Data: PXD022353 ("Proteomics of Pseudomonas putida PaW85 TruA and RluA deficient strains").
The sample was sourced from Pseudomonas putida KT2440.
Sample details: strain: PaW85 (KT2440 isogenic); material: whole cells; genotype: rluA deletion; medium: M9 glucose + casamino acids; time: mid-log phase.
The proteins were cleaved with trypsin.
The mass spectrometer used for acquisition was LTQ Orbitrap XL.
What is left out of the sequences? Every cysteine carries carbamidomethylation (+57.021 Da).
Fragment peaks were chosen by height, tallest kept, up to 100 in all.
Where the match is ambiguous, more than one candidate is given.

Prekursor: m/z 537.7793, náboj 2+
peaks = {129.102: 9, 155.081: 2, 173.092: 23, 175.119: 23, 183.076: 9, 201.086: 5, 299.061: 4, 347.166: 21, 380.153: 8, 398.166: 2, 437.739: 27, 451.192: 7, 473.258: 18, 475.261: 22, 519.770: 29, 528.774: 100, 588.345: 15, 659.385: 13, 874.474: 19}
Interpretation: EAGGTALKGDR, probability 99%
Error: -2.3 ppm; Cleavages seen: 7 of 10; Observed mass: 1073.544 Da; Residues the ladder does not order: G3-T5, G9-D10
Assigned peaks: prec-H2O²⁺ (528.774) | y9²⁺ (437.739) | y1 (175.119) | a2 (173.092) | y4 (475.261) | y3 (347.166) | y9 (874.474) | y10²⁺ (473.258) | y5 (588.345) | y6 (659.385) | b2-H2O (183.076) | b2 (201.086) | b5-H2O (398.166)